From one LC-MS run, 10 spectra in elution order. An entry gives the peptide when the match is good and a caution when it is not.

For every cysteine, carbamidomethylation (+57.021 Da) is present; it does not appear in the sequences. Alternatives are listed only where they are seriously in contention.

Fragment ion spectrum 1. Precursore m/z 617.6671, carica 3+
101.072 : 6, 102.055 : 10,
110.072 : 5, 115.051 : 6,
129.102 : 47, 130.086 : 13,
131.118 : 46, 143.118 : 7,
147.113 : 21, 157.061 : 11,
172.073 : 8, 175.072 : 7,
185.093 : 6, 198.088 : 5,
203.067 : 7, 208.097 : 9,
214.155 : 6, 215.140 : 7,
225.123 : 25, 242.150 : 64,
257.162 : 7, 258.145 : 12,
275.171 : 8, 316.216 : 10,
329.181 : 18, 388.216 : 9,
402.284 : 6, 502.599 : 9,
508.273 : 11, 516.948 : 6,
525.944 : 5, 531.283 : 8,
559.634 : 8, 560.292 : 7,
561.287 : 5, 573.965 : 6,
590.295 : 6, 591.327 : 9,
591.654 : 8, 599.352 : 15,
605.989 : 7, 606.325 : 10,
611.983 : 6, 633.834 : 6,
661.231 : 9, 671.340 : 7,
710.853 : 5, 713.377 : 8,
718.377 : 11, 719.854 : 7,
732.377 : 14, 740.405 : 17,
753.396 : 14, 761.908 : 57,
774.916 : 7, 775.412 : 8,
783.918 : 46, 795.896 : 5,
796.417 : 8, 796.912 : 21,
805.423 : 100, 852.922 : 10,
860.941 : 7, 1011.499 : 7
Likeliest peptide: no peptide assigned

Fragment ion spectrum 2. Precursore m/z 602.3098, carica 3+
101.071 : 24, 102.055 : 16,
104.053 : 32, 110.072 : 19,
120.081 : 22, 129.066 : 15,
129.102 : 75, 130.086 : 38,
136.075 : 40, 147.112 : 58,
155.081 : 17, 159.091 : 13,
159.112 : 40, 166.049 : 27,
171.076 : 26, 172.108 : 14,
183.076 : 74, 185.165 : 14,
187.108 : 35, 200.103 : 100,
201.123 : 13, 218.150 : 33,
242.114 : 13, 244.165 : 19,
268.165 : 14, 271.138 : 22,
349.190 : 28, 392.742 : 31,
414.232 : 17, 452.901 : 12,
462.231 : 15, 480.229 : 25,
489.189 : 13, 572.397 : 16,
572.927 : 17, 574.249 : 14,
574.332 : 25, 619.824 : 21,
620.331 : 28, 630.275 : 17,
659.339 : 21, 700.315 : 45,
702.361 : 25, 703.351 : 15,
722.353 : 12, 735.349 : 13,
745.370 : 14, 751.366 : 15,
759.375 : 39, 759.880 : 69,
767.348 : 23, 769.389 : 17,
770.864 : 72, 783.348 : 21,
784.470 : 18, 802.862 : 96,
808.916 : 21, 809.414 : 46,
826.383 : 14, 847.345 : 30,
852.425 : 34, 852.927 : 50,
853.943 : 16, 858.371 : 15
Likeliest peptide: VSVNSLCSGDPDRRLK as its M+2 isotope
Conf.: 0.85
Explained intensity: 34%
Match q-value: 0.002
Peak assignments: 129.102 = y1-H2O | 759.880 = y13++ 13C | 147.112 = y1 | 852.927 = y15++ 13C | 809.414 = y14++ 13C | 159.112 = a2 | 759.375 = y13++ | 130.086 = y1-NH3 | 187.108 = b2 | 852.425 = y15++ | 392.742 = y6++ | 702.361 = y12++ | 808.916 = y14++ | 784.470 = y6 | 414.232 = internal-VNSL | 572.397 = y4 | 268.165 = b3-H2O

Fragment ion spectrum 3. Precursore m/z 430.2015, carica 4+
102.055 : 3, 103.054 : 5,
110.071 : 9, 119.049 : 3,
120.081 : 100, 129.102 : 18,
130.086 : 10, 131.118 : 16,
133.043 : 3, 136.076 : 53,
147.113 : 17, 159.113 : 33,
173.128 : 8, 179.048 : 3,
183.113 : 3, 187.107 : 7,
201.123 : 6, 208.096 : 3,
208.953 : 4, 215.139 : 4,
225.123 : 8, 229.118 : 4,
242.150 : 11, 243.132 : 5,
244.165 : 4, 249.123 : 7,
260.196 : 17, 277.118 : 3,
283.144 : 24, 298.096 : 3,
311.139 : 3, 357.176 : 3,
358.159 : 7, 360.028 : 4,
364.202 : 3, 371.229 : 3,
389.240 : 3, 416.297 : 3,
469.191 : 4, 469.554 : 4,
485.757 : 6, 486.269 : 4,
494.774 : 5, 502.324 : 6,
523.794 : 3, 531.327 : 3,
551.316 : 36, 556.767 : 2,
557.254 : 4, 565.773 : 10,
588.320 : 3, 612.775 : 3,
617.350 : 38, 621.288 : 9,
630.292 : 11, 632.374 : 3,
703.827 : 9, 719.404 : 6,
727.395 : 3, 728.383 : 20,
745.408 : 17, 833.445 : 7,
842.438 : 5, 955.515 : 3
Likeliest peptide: FYFECHNSTDRIK as its M+1 isotope
Conf.: 0.99
Explained intensity: 54%
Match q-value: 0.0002
Peak assignments: 120.081 = F immonium | 136.076 = Y immonium | 283.144 = a2 | 129.102 = y1-H2O | 260.196 = y2 | 147.113 = y1 | 630.292 = y10++ | 565.773 = y9++ | 130.086 = y1-NH3 | 703.827 = y11++ | 110.071 = H immonium | 621.288 = y10-H2O++ | 249.123 = internal-FE-CO | 833.445 = y7 | 485.757 = y8++ | 719.404 = y6 | 557.254 = y9-NH3++ | 469.554 = y11+++ | 486.269 = internal-TDRI | 632.374 = y5 | 416.297 = y3 | 102.055 = E immonium | 133.043 = C(cam) immonium | 298.096 = internal-CH | 277.118 = internal-FE | 311.139 = b2 | 531.327 = y4 | 556.767 = y9-H2O++

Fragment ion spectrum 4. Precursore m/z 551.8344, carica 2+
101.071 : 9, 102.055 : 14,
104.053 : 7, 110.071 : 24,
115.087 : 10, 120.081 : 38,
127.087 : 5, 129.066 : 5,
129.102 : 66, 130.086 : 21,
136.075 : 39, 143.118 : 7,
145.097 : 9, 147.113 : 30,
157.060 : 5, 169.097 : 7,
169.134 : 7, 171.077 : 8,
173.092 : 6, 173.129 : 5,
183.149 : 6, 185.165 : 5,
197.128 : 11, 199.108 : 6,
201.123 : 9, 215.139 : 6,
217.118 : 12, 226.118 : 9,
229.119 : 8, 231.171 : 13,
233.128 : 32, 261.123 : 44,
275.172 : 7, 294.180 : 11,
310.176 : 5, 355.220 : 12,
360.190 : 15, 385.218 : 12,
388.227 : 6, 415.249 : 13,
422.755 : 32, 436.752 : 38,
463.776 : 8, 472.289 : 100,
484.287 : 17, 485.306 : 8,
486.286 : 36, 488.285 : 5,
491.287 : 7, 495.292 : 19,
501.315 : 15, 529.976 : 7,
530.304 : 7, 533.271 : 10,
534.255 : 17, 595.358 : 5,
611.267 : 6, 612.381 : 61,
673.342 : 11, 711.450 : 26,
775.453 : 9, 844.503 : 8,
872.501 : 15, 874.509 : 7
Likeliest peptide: RVEVKPYVL
Conf.: 0.99
Explained intensity: 30%
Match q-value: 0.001
Peak assignments: 612.381 = b5 | 136.075 = Y immonium | 436.752 = b7++ | 486.286 = b8++ | 484.287 = b4 | 360.190 = internal-PYV | 872.501 = b7 | 102.055 = E immonium | 415.249 = y7-H2O++ | 231.171 = y2 | 385.218 = b3 | 355.220 = b6++ | 844.503 = a7 | 491.287 = y4 | 488.285 = internal-VKPY | 595.358 = b5-NH3

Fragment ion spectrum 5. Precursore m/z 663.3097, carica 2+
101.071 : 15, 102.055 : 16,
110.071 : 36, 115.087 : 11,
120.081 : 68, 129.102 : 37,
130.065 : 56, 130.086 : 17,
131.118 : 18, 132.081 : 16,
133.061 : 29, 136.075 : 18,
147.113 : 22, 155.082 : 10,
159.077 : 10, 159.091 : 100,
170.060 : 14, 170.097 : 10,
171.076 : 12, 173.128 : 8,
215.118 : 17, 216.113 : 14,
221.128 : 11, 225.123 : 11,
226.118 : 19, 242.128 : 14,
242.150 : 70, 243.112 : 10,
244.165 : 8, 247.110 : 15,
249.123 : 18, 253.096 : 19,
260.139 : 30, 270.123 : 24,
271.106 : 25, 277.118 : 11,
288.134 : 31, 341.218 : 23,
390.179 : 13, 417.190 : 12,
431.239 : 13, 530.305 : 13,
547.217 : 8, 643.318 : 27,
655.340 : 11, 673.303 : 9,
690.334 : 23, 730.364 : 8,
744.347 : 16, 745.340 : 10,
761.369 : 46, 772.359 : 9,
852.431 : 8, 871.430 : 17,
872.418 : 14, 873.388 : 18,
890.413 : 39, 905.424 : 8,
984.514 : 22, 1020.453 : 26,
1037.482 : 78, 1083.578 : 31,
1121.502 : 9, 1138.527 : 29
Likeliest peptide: WTFEACRQIN as its M+1 isotope
Conf.: 0.99
Explained intensity: 52%
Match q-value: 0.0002
Peak assignments: 159.091 = W immonium | 1037.482 = y8 | 242.150 = internal-QI | 120.081 = F immonium | 761.369 = y6 | 890.413 = y7 | 288.134 = b2 | 260.139 = a2 | 1138.527 = y9 | 133.061 = y1 | 1020.453 = y8-NH3 | 270.123 = b2-H2O | 690.334 = y5 | 249.123 = internal-TF | 873.388 = y7-NH3 | 744.347 = y6-NH3 | 102.055 = E immonium | 101.071 = Q immonium | 530.305 = y4 | 417.190 = b3-H2O | 277.118 = internal-FE | 221.128 = internal-TF-CO | 673.303 = y5-NH3 | 1121.502 = y9-NH3

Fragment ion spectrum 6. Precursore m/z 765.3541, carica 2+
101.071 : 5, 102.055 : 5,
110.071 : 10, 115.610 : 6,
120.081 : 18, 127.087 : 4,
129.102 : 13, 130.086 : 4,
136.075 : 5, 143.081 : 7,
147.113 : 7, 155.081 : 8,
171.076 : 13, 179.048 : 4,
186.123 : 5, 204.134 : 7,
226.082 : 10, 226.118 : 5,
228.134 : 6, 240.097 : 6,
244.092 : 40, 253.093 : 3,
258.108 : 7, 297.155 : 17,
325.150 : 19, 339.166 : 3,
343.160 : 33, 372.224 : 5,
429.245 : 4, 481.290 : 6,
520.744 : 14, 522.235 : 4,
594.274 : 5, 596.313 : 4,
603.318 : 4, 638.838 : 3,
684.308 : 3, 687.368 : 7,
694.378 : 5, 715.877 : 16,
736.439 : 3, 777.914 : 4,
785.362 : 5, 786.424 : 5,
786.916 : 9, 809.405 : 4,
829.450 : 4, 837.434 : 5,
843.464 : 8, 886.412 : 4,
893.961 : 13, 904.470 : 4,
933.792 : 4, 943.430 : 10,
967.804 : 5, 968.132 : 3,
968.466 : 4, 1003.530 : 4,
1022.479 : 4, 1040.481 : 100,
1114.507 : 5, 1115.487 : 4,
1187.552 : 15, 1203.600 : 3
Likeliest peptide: ENVFPGTTTRTFC
Conf.: 0.99
Explained intensity: 52%
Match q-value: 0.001
Peak assignments: 1040.481 = y9 | 244.092 = b2 | 343.160 = b3 | 325.150 = b3-H2O | 120.081 = F immonium | 1187.552 = y10 | 520.744 = y9++ | 943.430 = y8 | 226.082 = b2-H2O | 155.081 = internal-PG | 102.055 = a1 | 785.362 = y6 | 594.274 = y10++ | 1022.479 = y9-H2O | 179.048 = y1 | 127.087 = internal-PG-CO | 886.412 = y7 | 684.308 = y5

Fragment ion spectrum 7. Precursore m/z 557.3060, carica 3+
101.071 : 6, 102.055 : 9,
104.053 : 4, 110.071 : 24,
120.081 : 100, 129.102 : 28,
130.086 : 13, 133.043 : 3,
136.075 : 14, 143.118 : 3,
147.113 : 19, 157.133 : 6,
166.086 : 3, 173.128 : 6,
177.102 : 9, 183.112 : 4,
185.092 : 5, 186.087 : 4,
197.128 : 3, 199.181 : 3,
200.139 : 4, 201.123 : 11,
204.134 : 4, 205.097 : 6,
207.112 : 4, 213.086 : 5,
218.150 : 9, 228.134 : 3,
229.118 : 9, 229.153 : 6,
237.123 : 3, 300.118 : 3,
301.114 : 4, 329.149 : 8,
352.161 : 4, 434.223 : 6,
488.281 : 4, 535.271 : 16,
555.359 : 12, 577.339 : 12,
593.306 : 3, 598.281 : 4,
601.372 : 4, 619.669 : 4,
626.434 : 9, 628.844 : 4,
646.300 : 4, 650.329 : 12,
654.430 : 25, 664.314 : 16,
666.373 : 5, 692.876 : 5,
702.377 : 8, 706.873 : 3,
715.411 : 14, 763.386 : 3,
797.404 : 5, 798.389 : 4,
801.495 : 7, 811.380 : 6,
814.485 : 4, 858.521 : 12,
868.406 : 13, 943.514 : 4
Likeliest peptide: IIRTAVFGFETSEAK as its M+1 isotope
Conf.: 0.99
Explained intensity: 58%
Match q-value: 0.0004
Peak assignments: 120.081 = F immonium | 129.102 = y1-H2O | 654.430 = b6 | 147.113 = y1 | 535.271 = y5 | 664.314 = y6 | 130.086 = y1-NH3 | 868.406 = y8 | 858.521 = b8 | 555.359 = b5 | 201.123 = y2-NH3 | 626.434 = a6 | 102.055 = E immonium | 218.150 = y2 | 177.102 = internal-FG-CO | 801.495 = b7 | 205.097 = internal-FG | 811.380 = y7 | 434.223 = y4 | 646.300 = y6-H2O | 200.139 = y2-H2O | 199.181 = a2

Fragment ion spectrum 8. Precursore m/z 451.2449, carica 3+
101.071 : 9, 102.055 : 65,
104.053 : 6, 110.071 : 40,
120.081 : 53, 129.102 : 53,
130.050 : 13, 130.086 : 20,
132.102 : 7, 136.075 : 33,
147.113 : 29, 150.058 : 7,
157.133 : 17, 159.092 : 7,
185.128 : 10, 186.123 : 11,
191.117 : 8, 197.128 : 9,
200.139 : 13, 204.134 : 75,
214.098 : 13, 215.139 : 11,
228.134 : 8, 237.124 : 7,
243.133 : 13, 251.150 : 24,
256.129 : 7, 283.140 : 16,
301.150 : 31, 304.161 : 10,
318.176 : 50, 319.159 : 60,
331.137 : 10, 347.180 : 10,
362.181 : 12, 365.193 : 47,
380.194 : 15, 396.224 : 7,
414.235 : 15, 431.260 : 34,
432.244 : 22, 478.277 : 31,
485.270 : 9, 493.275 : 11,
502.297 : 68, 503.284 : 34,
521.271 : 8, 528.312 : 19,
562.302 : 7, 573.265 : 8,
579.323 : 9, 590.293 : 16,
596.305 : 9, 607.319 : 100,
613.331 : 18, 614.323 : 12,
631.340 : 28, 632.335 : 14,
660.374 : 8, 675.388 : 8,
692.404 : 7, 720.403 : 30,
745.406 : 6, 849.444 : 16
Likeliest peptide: NLHLELEALN[Deamidated]GK
Conf.: 0.75
Close rivals: NLHLELEALNGK as its M+1 isotope, probability 0.10
Either deamidation, or the instrument picked a heavier isotope.
Peak assignments (top candidate): 607.319 = b5 | 204.134 = y2 | 102.055 = E immonium | 319.159 = y3 | 129.102 = y1-H2O | 365.193 = b3 | 110.071 = H immonium | 503.284 = y5 | 301.150 = y3-H2O | 478.277 = b4 | 720.403 = b6 | 147.113 = y1 | 251.150 = internal-LH | 432.244 = y4 | 130.086 = y1-NH3 | 157.133 = internal-AL-CO | 590.293 = b5-NH3 | 849.444 = b7 | 380.194 = internal-HLE | 414.235 = y4-H2O | 200.139 = a2 | 243.133 = internal-LE | 362.181 = internal-HLE-H2O | 215.139 = internal-LE-CO | 493.275 = internal-LHLE | 186.123 = y2-H2O | 347.180 = b3-H2O | 304.161 = b5++ | 185.128 = internal-AL | 579.323 = a5 | 485.270 = y9-H2O++ | 228.134 = b2 | 692.404 = a6 | 745.406 = y7

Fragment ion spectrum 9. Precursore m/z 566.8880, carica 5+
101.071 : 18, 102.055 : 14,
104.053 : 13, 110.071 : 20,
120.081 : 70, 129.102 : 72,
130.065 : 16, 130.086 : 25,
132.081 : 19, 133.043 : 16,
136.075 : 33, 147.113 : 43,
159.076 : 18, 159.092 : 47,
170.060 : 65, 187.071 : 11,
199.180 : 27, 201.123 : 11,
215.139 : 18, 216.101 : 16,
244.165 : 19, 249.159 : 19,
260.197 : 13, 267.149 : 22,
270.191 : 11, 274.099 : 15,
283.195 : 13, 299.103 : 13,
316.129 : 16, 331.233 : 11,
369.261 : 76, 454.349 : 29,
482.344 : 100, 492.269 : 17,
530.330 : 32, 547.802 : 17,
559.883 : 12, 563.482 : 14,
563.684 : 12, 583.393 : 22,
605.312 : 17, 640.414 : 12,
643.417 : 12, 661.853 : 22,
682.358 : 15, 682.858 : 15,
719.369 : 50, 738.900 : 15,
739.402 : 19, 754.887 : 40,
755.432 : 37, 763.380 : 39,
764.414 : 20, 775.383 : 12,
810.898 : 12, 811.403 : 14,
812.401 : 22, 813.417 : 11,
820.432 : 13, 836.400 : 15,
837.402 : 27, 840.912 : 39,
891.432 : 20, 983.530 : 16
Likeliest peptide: MQREEQCILYLGPRYGFGEAGKPK as its M+3 isotope
Conf.: 0.90
Explained intensity: 26%
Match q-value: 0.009
Peak assignments: 129.102 = y1-H2O | 120.081 = F immonium | 147.113 = y1 | 136.075 = Y immonium | 130.086 = y1-NH3 | 244.165 = y2 | 739.402 = y14++ 13C | 101.071 = Q immonium | 133.043 = C(cam) immonium | 738.900 = y14++ | 682.858 = y13++ 13C | 682.358 = y13++ | 102.055 = E immonium | 104.053 = M immonium | 820.432 = y15++

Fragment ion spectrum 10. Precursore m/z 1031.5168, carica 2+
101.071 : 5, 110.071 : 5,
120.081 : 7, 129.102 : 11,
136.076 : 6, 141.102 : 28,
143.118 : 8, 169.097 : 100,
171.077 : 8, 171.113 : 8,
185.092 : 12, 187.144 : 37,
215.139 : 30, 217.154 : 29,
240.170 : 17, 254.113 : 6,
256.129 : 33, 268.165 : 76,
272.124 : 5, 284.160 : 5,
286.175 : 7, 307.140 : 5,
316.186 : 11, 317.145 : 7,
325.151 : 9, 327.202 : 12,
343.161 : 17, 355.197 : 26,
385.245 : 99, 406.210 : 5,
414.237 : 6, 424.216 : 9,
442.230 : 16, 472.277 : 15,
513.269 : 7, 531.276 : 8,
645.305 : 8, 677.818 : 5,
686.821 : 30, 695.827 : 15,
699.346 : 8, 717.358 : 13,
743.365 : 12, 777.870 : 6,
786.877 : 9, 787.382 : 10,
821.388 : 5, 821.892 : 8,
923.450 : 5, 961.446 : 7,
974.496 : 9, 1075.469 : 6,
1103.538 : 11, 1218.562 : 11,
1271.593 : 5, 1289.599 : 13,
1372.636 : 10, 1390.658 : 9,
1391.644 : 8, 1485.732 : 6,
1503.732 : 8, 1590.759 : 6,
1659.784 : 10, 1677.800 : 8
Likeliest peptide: TITSQWKEEDATLSSPAVV
Conf.: 0.99
Explained intensity: 83%
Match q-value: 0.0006
Peak assignments: 169.097 = internal-PA | 385.245 = y4 | 268.165 = internal-PAV | 187.144 = a2 | 256.129 = internal-SPA | 686.821 = b12-H2O++ | 215.139 = b2 | 217.154 = y2 | 141.102 = internal-PA-CO | 355.197 = internal-SPAV | 343.161 = internal-SSPA | 472.277 = y5 | 695.827 = b12++ | 1289.599 = b11 | 717.358 = b6 | 743.365 = b13-H2O++ | 185.092 = internal-SP | 1103.538 = b9 | 316.186 = b3 | 1218.562 = b10 | 787.382 = b14-H2O++ 13C | 1372.636 = b12-H2O | 1659.784 = b15-H2O | 786.877 = b14-H2O++ | 1390.658 = b12 | 974.496 = b8 | 1677.800 = b15 | 645.305 = b11++ | 1503.732 = b13 | 171.113 = internal-AV | 531.276 = b5 | 699.346 = b6-H2O | 143.118 = internal-AV-CO | 513.269 = b5-H2O | 286.175 = internal-ATL | 317.145 = internal-TSQ | 1485.732 = b13-H2O | 254.113 = internal-SSP-H2O | 1590.759 = b14 | 1271.593 = b11-H2O | 101.071 = Q immonium | 272.124 = internal-SSP | 923.450 = b17++

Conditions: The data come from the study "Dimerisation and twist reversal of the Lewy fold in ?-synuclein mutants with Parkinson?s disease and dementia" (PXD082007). Material from Homo sapiens was analysed. Sarkosyl-insoluble pellets dissolved in hexafluoroisopropanol, dried, reduced/alkylated in urea, digested with Lys-C then trypsin, desalted on C18/Poros R3 stage tips; label-free LC-MS/MS on Q Exactive Plus Orbitrap. Recorded for this sample: material: brain; extract: sarkosyl-insoluble fraction; method: label-free LC-MS/MS, Q Exactive Plus. The digesting enzyme was trypsin. Fragmentation | HCD.